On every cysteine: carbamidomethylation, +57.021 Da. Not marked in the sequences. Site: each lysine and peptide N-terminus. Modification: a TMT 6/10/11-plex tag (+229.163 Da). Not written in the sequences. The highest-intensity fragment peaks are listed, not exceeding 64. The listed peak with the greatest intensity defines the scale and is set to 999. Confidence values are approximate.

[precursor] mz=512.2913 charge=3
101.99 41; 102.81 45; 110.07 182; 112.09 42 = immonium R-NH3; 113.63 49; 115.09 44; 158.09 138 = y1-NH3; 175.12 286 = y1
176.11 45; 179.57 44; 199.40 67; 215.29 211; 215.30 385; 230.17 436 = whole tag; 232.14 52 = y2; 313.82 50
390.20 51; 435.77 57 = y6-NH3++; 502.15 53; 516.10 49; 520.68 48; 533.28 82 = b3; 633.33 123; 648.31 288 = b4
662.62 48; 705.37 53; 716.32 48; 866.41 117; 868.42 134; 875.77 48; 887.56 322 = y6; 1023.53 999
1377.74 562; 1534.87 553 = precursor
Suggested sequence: SSEDQGIKGR (prob. 0.90)
Formula: C58[13C]8H113N17[15N]2O22
Theoretical neutral mass: 1533.8517 Da
Explained intensity: 39%
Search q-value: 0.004
From protein: Death-inducer obliterator 1 (DIDO1, Q9BTC0)
Taxon: Homo sapiens
Measured neutral mass: 1533.852 Da

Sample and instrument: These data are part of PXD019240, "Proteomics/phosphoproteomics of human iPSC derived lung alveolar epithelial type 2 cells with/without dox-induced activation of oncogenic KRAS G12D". The sample is from Homo sapiens. Cleaved with trypsin. Note that the instrument was Q Exactive HF-X. Fragment m/z values are singly charged equivalents where a charge could be assigned, and as recorded otherwise.